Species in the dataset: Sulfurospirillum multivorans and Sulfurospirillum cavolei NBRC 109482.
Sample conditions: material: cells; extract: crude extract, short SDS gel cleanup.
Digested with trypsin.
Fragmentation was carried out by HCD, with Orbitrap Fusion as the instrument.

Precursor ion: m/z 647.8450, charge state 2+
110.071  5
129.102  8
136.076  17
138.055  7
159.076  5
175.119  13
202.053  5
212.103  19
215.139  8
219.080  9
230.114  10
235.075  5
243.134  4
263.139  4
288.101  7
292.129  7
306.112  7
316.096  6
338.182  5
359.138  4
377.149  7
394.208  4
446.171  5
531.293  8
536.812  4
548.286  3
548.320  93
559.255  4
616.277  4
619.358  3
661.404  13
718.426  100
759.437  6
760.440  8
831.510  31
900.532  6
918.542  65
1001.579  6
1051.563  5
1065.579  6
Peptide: ASAM(+15.99)SLGIPLYR
Probability: 99%
Error: +0.3 ppm
Cleavages seen: 9 of 11
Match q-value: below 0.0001
Organism: Sulfurospirillum multivorans
Neutral mass: 1293.675 Da
Order taken from the database: A1-S2, P9-L10
Annotated peaks: 175.12 [y1+ +R], 338.18 [y2+ +Y], 548.32 [y4+ +PL], 661.40 [y5+ +I], 718.43 [y6+ +G], 831.51 [y7+ +L], 918.54 [y8+ +S], 1065.58 [y9+ +M(+15.99)], 159.08 [b2+ +AS], 230.11 [b3+ +A], 377.15 [b4+ +M(+15.99)], 531.29 [y4-NH3+], 900.53 [y8-H2O+], 1001.58 [y9-CH4SO+], 212.10 [b3-H2O+], 359.14 [b4-H2O+], 446.17 [b5-H2O+], 559.26 [b6-H2O+], 616.28 [b7-H2O+], 219.08 [int(AM(+15.99))], 235.08 [int(M(+15.99)S)], 288.10 [int(SAM(+15.99)-H2O)], 306.11 [int(SAM(+15.99))], 136.08 [immonium Y]